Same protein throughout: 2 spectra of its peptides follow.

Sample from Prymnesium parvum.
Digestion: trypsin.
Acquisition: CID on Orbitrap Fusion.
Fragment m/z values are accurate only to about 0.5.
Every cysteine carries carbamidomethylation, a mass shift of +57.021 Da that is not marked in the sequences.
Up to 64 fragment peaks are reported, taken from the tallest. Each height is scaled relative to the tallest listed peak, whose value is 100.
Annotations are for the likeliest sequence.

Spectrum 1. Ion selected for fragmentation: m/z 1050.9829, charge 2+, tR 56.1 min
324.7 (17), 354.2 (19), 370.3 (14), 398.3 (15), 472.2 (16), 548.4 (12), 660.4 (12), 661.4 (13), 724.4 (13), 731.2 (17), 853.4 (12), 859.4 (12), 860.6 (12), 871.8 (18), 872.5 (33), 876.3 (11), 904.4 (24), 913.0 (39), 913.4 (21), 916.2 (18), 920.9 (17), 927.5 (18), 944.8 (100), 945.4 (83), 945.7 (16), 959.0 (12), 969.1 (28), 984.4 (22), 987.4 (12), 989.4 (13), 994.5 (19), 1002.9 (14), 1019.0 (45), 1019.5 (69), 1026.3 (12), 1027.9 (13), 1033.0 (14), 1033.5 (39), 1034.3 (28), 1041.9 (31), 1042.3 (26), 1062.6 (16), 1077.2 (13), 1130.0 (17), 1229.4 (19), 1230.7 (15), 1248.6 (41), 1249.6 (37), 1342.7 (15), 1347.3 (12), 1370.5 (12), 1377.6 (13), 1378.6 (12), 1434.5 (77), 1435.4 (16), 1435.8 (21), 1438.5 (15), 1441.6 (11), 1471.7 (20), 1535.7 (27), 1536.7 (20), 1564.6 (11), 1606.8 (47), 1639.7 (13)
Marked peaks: y4+ = 398.3, y6+ +M[Oxidation]D = 660.4, y8+ +IV = 872.5, y11+ +TCD = 1248.6, y12+ +E = 1377.6, y13+ +G = 1434.5, y14+ +T = 1535.7, y15+ +A = 1606.8, y18++ +GPQ = 944.8, y19++ +V = 994.5, b8+ = 724.4, b9+ +E = 853.4, b13+ = 1342.7, b14+ +V = 1441.6, b6-H2O+ = 548.4, prec-H2O++ = 1041.9, y11+ isotope = 1249.6, y12+ isotope = 1378.6, y13+ isotope = 1435.4, y14+ isotope = 1536.7
Plausible peptides:
- IVGPQATGETCDIVM[Oxidation]DHGGK | near certain, 99%

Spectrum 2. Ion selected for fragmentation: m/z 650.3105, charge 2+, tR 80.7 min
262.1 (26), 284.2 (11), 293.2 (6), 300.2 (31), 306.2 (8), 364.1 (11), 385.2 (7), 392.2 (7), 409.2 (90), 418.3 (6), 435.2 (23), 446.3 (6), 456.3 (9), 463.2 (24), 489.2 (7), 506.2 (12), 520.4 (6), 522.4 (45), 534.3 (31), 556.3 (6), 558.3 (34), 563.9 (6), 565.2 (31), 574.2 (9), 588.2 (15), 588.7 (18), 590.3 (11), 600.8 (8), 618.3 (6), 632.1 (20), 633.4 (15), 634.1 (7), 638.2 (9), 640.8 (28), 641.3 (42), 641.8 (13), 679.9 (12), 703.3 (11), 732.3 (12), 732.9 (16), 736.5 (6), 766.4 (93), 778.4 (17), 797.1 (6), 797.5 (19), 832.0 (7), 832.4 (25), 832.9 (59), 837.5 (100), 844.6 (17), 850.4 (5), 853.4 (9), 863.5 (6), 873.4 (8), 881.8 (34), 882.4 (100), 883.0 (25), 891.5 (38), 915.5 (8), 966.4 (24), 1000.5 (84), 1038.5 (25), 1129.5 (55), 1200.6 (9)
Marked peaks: y2+ +SR = 262.1, y3+ +F = 409.2, y4+ +I = 522.4, y6+ +DE = 766.4, y7+ +A = 837.5, y8+ +Y = 1000.5, y9+ +E = 1129.5, y9++ = 565.2, y10+ +A = 1200.6, y10++ = 600.8, b3+ +VAE = 300.2, b4+ +Y = 463.2, b5+ +A = 534.3, b7+ +DE = 778.4, b8+ +I = 891.5, b9+ +F = 1038.5, y3-NH3+ = 392.2, y5-H2O+ = 633.4, y9-H2O++ = 556.3, b4-NH3+ = 446.3, b8-H2O+ = 873.4, a4+ = 435.2, a8+ = 863.5, prec-H2O++ = 641.3
Plausible peptides:
- VAEYADEIFSR | near certain, 99%

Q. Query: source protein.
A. ferredoxin--NADP(+) reductase (AB1Y20_018307, A0AB34JQG2).

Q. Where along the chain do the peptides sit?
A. IVGPQATGETCDIVMDHGGK (88-107), VAEYADEIFSR (298-308).

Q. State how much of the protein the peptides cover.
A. The sequence coverage is 31 of 360 residues, equal to 9%.